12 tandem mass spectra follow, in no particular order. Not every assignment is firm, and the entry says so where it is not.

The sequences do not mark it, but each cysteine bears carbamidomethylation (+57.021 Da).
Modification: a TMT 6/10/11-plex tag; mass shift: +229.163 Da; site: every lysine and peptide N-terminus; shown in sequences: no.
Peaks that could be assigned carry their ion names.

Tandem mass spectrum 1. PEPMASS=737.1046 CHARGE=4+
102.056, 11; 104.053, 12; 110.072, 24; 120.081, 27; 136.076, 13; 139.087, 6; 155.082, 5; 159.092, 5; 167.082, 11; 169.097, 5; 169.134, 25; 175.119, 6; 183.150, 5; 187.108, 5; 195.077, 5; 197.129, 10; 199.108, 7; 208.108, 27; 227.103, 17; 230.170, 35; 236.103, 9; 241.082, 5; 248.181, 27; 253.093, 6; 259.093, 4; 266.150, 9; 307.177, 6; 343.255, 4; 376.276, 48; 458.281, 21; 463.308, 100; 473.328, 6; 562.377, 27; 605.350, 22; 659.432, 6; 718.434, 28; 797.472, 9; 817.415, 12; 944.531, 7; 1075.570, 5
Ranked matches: not identified

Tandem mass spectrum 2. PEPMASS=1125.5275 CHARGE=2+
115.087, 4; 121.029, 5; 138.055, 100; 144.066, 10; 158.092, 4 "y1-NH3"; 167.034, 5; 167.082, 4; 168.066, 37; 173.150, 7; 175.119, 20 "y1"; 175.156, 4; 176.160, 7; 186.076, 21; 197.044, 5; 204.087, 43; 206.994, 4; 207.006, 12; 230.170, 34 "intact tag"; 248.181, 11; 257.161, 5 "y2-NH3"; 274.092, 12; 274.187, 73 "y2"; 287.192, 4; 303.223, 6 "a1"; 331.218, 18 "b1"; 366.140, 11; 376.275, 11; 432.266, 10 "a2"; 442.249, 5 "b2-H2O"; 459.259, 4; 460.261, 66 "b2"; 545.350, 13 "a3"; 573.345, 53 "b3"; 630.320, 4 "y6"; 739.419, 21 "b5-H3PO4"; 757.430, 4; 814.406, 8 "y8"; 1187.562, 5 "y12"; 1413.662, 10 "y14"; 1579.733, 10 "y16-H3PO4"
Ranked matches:
#1 TELPS[Phospho]PESAQSPSPSGDVR [95%]
Mass error: -0.5 ppm
Explained intensity: 53%
Protein's organism: Homo sapiens
Stretches of unproven order: P4-S5, P6-E7, S8-S11, P12-S13, P14-D17

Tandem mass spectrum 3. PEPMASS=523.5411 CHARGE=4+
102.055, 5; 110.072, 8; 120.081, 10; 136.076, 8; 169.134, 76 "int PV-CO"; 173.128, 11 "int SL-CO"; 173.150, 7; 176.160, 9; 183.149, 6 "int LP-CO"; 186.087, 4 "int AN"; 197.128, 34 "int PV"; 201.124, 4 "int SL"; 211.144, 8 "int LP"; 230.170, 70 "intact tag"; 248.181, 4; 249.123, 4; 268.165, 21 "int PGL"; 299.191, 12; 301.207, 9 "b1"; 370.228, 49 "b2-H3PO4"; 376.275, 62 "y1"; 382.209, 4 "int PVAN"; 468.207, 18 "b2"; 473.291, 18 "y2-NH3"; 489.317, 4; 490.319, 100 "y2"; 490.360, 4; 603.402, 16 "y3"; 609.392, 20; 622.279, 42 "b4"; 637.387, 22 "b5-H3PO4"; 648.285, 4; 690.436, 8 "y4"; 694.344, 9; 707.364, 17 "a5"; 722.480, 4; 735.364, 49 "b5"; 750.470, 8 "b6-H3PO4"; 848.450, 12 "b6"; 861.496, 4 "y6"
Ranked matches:
#1 AS[Phospho]PGLLPVANGNSLNK via the M+1 peak [98%]
Explained intensity: 86%
Protein's organism: Homo sapiens
Stretches of unproven order: P3-G4, P7-N10, G11-N12

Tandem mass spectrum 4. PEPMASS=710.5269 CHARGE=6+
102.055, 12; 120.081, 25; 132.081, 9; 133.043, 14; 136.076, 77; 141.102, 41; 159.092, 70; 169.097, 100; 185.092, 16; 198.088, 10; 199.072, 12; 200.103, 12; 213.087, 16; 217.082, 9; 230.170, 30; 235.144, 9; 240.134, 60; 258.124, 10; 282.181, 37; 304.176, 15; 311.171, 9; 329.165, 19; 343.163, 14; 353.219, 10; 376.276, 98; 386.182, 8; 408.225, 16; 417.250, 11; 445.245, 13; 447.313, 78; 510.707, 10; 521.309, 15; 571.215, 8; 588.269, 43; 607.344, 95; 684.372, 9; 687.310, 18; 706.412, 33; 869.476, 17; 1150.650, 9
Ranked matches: not identified

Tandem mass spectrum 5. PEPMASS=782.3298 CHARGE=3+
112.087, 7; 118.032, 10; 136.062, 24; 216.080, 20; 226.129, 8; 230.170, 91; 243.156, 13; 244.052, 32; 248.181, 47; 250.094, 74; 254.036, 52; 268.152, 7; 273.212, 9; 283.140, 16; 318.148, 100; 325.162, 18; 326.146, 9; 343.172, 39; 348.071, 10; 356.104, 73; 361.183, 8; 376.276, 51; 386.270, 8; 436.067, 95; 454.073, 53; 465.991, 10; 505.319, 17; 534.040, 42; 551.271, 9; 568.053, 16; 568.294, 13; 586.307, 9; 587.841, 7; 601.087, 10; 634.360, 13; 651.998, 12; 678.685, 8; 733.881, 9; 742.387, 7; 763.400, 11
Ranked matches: no reliable match

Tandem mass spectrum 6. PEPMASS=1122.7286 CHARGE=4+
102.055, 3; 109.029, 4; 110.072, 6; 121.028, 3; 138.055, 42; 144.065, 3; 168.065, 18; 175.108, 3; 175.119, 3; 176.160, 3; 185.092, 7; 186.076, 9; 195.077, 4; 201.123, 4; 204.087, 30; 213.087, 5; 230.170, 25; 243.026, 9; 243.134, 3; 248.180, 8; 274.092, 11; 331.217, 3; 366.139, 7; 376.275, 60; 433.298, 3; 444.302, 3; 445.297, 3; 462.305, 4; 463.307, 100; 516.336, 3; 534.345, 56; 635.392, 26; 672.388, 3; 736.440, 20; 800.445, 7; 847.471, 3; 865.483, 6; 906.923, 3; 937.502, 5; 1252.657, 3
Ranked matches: no confident match

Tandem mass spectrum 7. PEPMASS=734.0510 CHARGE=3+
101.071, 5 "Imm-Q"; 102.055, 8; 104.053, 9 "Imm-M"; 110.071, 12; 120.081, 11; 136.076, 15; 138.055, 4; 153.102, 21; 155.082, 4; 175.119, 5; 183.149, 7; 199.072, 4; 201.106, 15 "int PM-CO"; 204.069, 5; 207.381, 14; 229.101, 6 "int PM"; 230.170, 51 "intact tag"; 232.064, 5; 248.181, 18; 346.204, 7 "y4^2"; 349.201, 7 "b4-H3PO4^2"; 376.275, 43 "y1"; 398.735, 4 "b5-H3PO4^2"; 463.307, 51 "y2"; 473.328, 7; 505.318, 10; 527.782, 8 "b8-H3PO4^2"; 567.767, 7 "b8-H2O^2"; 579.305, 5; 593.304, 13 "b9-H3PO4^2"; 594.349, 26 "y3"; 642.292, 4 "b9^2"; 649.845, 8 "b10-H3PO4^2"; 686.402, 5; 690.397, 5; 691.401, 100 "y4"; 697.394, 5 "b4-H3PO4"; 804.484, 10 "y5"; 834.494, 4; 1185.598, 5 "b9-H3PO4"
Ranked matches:
#1 RQNS[Phospho]VNSGMLLPMSK [98%]
Mass error: +0.0 ppm
Explained intensity: 70%
Protein's organism: Homo sapiens
Stretches of unproven order: R1-M9

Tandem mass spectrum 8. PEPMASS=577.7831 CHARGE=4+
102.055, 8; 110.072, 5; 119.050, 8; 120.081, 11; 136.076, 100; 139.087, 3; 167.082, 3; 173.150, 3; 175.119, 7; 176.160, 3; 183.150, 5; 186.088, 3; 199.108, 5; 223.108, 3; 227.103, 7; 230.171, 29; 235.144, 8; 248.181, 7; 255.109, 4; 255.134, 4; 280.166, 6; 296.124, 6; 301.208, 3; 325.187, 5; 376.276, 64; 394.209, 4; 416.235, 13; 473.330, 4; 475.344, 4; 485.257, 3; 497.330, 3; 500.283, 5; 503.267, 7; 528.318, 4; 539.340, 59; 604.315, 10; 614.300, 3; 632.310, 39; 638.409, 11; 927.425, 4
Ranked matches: unknown

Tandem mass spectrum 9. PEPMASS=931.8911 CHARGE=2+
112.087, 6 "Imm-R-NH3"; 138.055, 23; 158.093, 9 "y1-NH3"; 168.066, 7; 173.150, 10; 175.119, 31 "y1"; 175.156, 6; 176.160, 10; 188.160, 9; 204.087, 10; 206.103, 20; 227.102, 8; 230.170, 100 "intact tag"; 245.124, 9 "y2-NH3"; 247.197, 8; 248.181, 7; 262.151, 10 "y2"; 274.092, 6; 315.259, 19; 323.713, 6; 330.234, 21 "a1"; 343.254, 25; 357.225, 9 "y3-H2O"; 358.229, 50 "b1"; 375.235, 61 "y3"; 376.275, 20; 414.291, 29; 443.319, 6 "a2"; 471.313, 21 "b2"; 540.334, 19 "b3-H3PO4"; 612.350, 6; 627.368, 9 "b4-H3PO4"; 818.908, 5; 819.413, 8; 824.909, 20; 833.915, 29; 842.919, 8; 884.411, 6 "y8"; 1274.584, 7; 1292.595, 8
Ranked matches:
#1 QLS[Phospho]SSS[Phospho]SYSGDISR [40%]
#2 QLS[Phospho]SS[Phospho]SSYSGDISR [30%]
#3 QLSS[Phospho]S[Phospho]SSYSGDISR [5%]
#4 QLSS[Phospho]SS[Phospho]SYSGDISR [5%]
Protein's organism: Homo sapiens

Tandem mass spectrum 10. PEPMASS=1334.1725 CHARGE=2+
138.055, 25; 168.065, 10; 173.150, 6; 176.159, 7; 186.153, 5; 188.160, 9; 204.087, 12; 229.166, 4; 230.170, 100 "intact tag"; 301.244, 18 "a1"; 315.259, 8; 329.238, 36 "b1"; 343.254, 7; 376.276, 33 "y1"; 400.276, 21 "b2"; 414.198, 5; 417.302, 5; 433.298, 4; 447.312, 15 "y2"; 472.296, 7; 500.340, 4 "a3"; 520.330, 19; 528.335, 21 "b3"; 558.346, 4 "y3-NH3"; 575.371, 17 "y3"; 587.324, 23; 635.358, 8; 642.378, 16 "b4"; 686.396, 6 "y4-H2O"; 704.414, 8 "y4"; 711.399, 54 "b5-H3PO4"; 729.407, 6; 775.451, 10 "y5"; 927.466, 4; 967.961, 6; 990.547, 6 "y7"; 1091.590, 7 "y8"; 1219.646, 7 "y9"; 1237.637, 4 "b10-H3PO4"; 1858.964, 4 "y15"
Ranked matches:
#1 VAQNS[Phospho]PSVENIQTSQAEQAK [70%]
#2 VAQNSPS[Phospho]VENIQTSQAEQAK [25%]
Protein's organism: Homo sapiens

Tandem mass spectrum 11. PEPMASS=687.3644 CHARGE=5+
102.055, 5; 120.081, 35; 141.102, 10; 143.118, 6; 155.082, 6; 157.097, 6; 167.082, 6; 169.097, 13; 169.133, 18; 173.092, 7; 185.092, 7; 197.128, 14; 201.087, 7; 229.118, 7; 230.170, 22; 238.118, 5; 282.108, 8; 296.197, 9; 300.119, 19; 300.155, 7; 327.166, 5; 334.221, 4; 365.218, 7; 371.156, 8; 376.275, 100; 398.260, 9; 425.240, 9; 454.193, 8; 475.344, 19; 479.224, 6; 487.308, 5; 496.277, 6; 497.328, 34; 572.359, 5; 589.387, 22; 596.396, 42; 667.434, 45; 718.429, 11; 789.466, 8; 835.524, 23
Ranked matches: none found

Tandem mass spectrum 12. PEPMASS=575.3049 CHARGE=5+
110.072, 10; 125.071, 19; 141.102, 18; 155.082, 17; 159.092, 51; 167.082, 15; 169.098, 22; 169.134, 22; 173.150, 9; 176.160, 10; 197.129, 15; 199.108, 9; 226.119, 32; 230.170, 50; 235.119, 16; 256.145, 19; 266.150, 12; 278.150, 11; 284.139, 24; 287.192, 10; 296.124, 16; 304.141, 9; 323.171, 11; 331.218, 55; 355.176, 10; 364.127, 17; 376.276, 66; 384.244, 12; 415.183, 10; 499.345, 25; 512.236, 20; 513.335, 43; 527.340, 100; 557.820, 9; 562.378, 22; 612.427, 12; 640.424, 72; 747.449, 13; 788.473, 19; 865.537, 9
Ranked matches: none found

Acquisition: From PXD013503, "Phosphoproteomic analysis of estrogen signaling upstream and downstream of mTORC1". Sample: Homo sapiens. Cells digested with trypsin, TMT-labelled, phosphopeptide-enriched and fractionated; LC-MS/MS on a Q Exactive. The instrument used was Q Exactive.